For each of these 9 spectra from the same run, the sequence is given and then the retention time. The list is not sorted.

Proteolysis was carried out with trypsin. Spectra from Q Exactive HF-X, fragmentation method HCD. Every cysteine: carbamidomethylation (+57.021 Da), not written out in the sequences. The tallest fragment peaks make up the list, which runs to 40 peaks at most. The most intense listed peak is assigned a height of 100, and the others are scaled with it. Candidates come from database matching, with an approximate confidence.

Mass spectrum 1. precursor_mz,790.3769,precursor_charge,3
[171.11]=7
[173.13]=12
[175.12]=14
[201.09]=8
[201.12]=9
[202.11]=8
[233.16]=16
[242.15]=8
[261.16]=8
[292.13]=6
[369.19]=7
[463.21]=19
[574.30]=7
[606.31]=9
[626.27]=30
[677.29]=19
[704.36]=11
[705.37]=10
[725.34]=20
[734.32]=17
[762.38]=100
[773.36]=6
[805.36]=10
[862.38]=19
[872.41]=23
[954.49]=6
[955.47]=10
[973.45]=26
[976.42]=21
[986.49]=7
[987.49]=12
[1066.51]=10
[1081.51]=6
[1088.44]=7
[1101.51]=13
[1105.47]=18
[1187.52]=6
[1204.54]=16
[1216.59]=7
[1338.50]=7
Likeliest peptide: FIESQVYQAVVENGACEQAAR
Confidence in the match: confident, 99%
Could also be: none in contention
Interpreted peaks:
976.42: y9
862.38: y8
1105.47: y10
734.32: y6
1204.54: y11
233.16: a2
175.12: y1
704.36: b6
1066.51: b9
805.36: y7
261.16: b2
1088.44: y10-NH3
574.30: y5
1187.52: y11-NH3
RT: 70.0 min

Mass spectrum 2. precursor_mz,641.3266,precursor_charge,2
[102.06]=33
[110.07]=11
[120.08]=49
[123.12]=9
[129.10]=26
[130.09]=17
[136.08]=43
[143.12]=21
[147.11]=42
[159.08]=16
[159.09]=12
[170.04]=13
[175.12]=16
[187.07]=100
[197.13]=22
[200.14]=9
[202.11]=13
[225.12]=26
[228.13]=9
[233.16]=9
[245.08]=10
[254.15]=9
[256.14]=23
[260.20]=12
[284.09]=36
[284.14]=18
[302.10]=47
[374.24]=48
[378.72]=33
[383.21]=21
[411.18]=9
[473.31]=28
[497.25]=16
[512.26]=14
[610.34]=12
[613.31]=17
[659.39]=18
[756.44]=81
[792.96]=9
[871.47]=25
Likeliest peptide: [-17.0265]-QLGEDPWVNIK
Confidence in the match: confident, 99%
Could also be: none in contention
Interpreted peaks:
756.44: y6
374.24: y3
302.10: internal GED
147.11: y1
284.09: internal GED-H2O
378.72: y6²⁺
102.06: Imm-E
473.31: y4
129.10: y1-H2O
225.12: b2
871.47: y7
197.13: a2
659.39: y5
130.09: y1-NH3
497.25: internal PWVN
159.09: Imm-W
610.34: internal PWVNI
260.20: y2
254.15: a3
411.18: b4
RT: 86.3 min

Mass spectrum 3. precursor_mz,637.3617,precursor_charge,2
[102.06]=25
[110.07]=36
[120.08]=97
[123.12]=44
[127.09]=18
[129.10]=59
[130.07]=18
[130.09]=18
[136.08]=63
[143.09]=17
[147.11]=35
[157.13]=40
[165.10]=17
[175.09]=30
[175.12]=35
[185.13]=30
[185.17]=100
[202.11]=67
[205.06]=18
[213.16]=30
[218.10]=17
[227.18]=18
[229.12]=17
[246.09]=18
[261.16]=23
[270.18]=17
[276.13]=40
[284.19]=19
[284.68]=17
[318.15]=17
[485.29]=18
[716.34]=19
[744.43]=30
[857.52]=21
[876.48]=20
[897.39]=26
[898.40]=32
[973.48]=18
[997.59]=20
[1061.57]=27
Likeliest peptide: VLGM[+15.9949]LAEGLLNK
Confidence in the match: confident, 99%
Could also be: none in contention
Interpreted peaks:
185.17: a2
129.10: y1-H2O
147.11: y1
213.16: b2
744.43: y7
1061.57: y10
102.06: Imm-E
261.16: y2
857.52: y8
130.09: y1-NH3
270.18: b3
318.15: internal LGM[+15.9949]
RT: 66.8 min

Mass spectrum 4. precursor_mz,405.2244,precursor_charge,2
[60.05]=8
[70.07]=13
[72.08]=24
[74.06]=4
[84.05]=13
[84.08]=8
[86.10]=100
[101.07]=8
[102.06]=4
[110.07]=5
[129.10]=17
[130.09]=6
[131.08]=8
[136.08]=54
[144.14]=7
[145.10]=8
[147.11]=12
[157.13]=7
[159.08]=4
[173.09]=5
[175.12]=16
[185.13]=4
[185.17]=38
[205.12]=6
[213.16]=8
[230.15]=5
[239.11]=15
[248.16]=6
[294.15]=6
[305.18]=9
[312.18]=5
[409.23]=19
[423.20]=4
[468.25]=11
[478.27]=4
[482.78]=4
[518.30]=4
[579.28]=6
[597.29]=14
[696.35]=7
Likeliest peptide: IVEYGTK
Confidence in the match: confident, 99%
Could also be: none in contention
Interpreted peaks:
86.10: Imm-L/I
136.08: Imm-Y
185.17: a2
72.08: Imm-V
129.10: y1-H2O
597.29: y5
84.05: Imm-E-H2O
147.11: y1
468.25: y4
305.18: y3
84.08: Imm-K-NH3
213.16: b2
131.08: internal GT-CO
696.35: y6
579.28: y5-H2O
130.09: y1-NH3
248.16: y2
230.15: y2-H2O
159.08: internal GT
74.06: Imm-T
102.06: Imm-E
RT: 24.9 min

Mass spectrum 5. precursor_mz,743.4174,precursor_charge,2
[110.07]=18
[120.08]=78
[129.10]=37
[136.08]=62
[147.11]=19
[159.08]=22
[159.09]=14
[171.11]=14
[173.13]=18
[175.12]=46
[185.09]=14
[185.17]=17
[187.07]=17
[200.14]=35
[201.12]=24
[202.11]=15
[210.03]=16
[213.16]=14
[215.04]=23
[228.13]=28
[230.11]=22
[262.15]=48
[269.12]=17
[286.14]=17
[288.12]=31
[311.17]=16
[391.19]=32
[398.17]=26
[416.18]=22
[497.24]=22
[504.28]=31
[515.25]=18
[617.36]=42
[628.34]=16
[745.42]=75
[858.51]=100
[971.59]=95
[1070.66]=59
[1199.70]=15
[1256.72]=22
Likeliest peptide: GATGEVLLQLLESR
Confidence in the match: confident, 99%
Could also be: none in contention
Interpreted peaks:
858.51: y7
971.59: y8
745.42: y6
1070.66: y9
262.15: y2
175.12: y1
617.36: y5
391.19: y3
504.28: y4
288.12: internal TGE
398.17: b5-H2O
497.24: b6-H2O
1256.72: y11
230.11: b3
159.08: internal TG
416.18: b5
515.25: b6
185.17: internal VL-CO
286.14: internal GEV
269.12: b4-H2O
187.07: internal GE
628.34: b7
1199.70: y10
213.16: internal VL
RT: 88.9 min

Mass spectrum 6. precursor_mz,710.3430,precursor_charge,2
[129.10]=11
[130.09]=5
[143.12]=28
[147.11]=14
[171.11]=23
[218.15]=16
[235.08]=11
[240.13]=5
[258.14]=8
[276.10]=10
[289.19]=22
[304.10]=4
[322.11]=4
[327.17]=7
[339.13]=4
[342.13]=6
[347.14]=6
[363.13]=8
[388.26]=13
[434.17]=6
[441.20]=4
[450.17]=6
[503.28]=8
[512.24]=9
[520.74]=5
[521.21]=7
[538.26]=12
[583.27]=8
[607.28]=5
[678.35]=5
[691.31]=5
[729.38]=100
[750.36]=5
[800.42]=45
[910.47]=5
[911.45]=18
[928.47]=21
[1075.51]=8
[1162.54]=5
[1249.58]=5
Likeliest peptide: GLSSM[+15.9949]QAPEDVAAK
Confidence in the match: confident, 99%
Could also be: none in contention
Interpreted peaks:
729.38: y7
800.42: y8
143.12: a2
171.11: b2
289.19: y3
928.47: y9
911.45: y9-NH3
218.15: y2
147.11: y1
388.26: y4
538.26: y10²⁺
129.10: y1-H2O
235.08: internal SM[+15.9949]
276.10: internal M[+15.9949]Q
512.24: internal PEDVA
258.14: b3
503.28: y5
583.27: internal PEDVAA
1075.51: y10
363.13: internal SM[+15.9949]Q
327.17: b4-H2O
342.13: internal PED
434.17: internal SM[+15.9949]QA
347.14: internal M[+15.9949]QA
450.17: internal SSM[+15.9949]Q
910.47: y9-H2O
240.13: b3-H2O
130.09: y1-NH3
1162.54: y11
1249.58: y12
691.31: b7
678.35: prec-CH4SO²⁺
441.20: internal PEDV
304.10: internal SSM[+15.9949]-H2O
322.11: internal SSM[+15.9949]
RT: 34.0 min

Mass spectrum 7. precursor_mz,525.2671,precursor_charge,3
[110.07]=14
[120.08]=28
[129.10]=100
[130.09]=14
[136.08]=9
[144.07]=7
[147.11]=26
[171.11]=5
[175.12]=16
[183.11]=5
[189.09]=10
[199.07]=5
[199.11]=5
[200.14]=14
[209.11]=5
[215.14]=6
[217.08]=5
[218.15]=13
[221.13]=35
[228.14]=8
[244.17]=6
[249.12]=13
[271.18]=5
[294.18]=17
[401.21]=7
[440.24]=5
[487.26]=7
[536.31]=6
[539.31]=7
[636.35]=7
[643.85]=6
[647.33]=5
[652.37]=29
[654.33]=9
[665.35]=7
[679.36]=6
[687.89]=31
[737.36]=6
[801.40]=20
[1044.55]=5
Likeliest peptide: DTAHLENKELEFK
Confidence in the match: confident, 99%
Could also be: none in contention
Interpreted peaks:
129.10: y1-H2O
120.08: Imm-F
147.11: y1
294.18: y2
130.09: y1-NH3
110.07: Imm-H
189.09: a2
665.35: y5
643.85: y10²⁺
679.36: y11²⁺
536.31: y4
217.08: b2
199.07: b2-H2O
RT: 38.1 min

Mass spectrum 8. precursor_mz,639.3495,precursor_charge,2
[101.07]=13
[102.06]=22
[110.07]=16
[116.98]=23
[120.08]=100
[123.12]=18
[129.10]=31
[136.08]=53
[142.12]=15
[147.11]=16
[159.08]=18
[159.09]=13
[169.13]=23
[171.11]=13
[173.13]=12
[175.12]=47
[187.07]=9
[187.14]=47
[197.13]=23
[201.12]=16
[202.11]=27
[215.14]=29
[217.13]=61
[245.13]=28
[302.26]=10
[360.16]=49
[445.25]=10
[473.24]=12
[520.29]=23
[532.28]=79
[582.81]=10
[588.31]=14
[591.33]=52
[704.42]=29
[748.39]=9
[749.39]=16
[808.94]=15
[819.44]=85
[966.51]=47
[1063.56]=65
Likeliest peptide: ITPFDIAMLTR
Confidence in the match: confident, 99%
Could also be: none in contention
Interpreted peaks:
120.08: Imm-F
819.44: y7
532.28: y9²⁺
1063.56: y9
217.13: internal PF-CO
591.33: y5
360.16: internal PFD
187.14: a2
966.51: y8
175.12: y1
704.42: y6
215.14: b2
245.13: internal PF
197.13: b2-H2O
520.29: y4
473.24: internal PFDI
582.81: y10²⁺
RT: 86.9 min

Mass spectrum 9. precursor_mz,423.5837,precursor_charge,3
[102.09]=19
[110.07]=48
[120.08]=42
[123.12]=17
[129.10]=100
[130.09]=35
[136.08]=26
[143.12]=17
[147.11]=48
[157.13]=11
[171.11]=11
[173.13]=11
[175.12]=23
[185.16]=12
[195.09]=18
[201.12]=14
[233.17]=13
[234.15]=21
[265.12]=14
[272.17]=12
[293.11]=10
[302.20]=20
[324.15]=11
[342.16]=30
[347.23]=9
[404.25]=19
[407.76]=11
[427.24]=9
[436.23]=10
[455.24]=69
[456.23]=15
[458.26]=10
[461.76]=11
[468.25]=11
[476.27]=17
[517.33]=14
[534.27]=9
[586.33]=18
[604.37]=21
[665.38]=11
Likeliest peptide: HGFLPLKEISK
Confidence in the match: confident, 99%
Could also be: none in contention
Interpreted peaks:
129.10: y1-H2O
455.24: b4
147.11: y1
110.07: Imm-H
120.08: Imm-F
130.09: y1-NH3
342.16: b3
604.37: y5
234.15: y2
195.09: b2
476.27: y4
201.12: internal IS
461.76: b8²⁺
173.13: internal IS-CO
407.76: y7²⁺
665.38: b6
324.15: b3-H2O
458.26: y4-H2O
427.24: a4
347.23: y3
RT: 41.7 min